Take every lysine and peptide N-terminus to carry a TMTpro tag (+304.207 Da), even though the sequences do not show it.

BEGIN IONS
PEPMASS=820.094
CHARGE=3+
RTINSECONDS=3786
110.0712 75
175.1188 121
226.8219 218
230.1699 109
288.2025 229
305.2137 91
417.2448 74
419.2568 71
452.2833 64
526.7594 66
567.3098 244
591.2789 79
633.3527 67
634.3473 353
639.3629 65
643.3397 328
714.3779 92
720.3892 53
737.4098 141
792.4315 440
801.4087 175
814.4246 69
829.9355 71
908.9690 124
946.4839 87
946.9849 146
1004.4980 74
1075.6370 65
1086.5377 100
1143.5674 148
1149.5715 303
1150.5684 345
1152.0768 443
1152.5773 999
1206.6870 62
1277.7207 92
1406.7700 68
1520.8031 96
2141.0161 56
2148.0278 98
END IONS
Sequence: FDFSHNEAMKPEEIR - very high
Theoretical neutral mass: 2457.2608 Da; Bond coverage: 13 of 14; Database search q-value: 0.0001; Neutral mass: 2457.260 Da
Identified fragments:
175.12 y1
288.20 y2
417.24 y3
643.34 y5
1075.64 y6
1206.69 y7
1277.72 y8
639.36 y8++
1406.77 y9
1520.80 y10
946.48 y13++
452.28 b1
567.31 b2
714.38 b3
801.41 b4
526.76 b6++
591.28 b7++
814.42 prec-NH3+++
110.07 H immonium
305.21 tag ion
946.98 y13++ isotope

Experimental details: Digestion of the proteins employed trypsin. Spectrometer: Orbitrap Fusion Lumos.